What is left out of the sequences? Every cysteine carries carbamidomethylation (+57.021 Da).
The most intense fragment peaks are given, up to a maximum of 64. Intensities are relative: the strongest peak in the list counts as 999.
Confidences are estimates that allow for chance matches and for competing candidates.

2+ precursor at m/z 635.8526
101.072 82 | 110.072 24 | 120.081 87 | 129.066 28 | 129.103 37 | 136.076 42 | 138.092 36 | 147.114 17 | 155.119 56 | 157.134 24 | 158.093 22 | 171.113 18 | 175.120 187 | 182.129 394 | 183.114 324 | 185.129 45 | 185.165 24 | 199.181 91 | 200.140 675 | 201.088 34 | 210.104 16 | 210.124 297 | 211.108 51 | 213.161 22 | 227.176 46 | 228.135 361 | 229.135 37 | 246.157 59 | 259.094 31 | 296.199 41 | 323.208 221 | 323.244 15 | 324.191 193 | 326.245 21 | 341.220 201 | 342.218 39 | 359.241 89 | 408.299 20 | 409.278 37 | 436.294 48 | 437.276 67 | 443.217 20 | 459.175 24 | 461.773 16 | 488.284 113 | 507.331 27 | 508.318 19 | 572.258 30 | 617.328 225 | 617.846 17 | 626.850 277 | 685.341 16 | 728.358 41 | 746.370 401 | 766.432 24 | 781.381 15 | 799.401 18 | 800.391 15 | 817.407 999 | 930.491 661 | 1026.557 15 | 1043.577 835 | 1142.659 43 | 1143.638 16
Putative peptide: QVLLAEEELAR, probability 0.99
Modified residues: none
Theoretical neutral mass: 1269.6929 Da
Bonds covered: 9 of 10
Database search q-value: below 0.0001
Residues whose order the peaks leave open: Q1-V2
Identified fragments:
817.407,y7
1043.577,y9
200.140,a2
930.491,y8
746.370,y6
228.135,b2
210.124,b2-H2O
626.850,precursor-H2O++
617.328,y5
323.208,b3-H2O
341.220,b3
324.191,b3-NH3
175.120,y1
488.284,y4
199.181,internal-LL-CO
359.241,y3
101.072,a1
437.276,b4-NH3
246.157,y2
211.108,b2-NH3
436.294,b4-H2O
227.176,internal-LL
185.129,internal-LA
728.358,y6-H2O
342.218,y3-NH3
201.088,internal-AE
259.094,internal-EE
507.331,b5-H2O
459.175,internal-AEEE
157.134,internal-LA-CO
185.165,internal-VL-CO
158.093,y1-NH3
213.161,internal-VL
326.245,internal-VLL
443.217,internal-LAEE
508.318,b5-NH3
799.401,y7-H2O
1026.557,y9-NH3

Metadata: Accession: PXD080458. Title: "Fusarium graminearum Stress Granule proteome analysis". The biological source of the sample is Fusarium graminearum. Conditions of this sample: extract: stress granule-enriched fraction. The peptides result from digestion with trypsin. These spectra were measured on Q Exactive.